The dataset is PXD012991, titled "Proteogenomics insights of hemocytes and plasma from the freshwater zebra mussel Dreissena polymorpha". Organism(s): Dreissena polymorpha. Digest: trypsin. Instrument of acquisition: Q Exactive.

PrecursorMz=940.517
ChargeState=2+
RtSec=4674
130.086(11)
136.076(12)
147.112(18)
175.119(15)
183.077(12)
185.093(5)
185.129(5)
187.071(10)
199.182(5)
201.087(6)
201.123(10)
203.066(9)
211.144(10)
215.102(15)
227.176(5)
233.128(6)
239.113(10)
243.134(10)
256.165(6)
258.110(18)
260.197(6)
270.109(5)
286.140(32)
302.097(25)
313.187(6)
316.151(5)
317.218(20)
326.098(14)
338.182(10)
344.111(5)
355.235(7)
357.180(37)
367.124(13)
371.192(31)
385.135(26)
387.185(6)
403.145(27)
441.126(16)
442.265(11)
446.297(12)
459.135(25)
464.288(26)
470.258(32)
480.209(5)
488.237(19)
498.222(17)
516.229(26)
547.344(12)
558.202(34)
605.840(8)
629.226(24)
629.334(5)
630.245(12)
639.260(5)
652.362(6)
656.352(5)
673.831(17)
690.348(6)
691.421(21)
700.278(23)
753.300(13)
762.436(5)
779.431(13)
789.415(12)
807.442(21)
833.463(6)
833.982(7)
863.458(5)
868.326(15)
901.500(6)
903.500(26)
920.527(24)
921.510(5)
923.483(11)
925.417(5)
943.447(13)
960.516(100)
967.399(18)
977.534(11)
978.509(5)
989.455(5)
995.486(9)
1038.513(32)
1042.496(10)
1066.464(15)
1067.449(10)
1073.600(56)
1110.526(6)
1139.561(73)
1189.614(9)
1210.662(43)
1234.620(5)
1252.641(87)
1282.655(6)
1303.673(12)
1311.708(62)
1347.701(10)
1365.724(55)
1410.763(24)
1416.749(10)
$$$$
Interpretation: VDAALVTHLGPDNLFGLK - confident, 99%
Chemical formula: C86H138N22O25
Calculated mass: 1879.0203 Da
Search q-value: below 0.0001
From protein: Microtubule-associated protein futsch (DPMN_103399, A0A9D4H9P8)
Location: 248-265
Protein's organism: Dreissena polymorpha
Observed mass: 1879.019 Da
Fragment ions:
* 130.086 = y1-NH3
* 147.112 = y1
* 215.102 = b2
* 256.165 = internal-AAL
* 258.110 = internal-DAA
* 260.197 = y2
* 270.109 = internal-GPD
* 286.140 = b3
* 317.218 = y3
* 338.182 = internal-VTH
* 355.235 = internal-AALV
* 357.180 = b4
* 371.192 = internal-DAAL
* 442.265 = a5
* 464.288 = y4
* 470.258 = b5
* 605.840 = y11 2+
* 652.362 = b7-H2O
* 656.352 = y12 2+
* 691.421 = y6
* 762.436 = y14 2+
* 789.415 = b8-H2O
* 807.442 = b8
* 833.463 = y16 2+
* 903.500 = y8
* 920.527 = b9
* 960.516 = y9
* 977.534 = b10
* 1073.600 = y10
* 1189.614 = b12
* 1210.662 = y11
* 1303.673 = b13
* 1311.708 = y12
* 1410.763 = y13
* 1416.749 = b14